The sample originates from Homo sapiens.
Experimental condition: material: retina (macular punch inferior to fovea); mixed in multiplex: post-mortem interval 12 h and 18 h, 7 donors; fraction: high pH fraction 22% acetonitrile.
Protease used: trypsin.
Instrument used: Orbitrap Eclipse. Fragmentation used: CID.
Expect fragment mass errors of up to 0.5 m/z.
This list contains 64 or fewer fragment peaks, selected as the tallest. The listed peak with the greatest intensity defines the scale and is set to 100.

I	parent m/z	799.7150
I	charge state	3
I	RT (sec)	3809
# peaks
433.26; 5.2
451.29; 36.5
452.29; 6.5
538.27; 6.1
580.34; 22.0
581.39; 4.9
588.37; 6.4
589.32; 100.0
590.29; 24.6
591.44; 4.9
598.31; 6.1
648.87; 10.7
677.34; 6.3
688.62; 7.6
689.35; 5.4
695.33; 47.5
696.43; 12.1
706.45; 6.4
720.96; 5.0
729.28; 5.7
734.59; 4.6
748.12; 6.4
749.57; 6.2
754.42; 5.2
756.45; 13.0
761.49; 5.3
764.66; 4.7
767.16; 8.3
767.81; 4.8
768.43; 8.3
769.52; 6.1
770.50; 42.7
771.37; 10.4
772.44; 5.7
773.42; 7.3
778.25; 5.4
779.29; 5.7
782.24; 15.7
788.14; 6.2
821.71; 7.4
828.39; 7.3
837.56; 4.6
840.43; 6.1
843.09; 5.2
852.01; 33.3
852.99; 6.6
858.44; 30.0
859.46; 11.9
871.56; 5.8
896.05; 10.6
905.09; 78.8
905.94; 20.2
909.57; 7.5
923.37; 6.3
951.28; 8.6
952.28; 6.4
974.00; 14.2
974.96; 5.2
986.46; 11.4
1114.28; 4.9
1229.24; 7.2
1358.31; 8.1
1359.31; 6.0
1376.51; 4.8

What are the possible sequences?
(tmtpro)-QGVPNWDC(cam)DYYDEK(tmtpro)
Confidence in the match: 0.99

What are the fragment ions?
y1: 451.29
y2: 580.34
y3: 695.33
y4: 858.44
y7^2: 648.87
y8^2: 706.45
y11^2: 905.09
b3: 589.32
b6: 986.46
b9: 1376.51
b10^2: 770.50
b11^2: 852.01
y3-18: 677.34
y4-18: 840.43
y11-18^2: 896.05
b13^2 or y13-18^2: 974.00
y1 M+1: 452.29
y2 M+1: 581.39
b3 M+1: 590.29
y3 M+1: 696.43
y4 M+1: 859.46

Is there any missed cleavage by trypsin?
Count: 0.

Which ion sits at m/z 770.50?
m/z 770.50 is due to b10^2, that is, the first 10 residues (QGVPNWDCDY), charge 2+.

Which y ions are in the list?
y1, y2, y3, y4, y7, y8 and y11.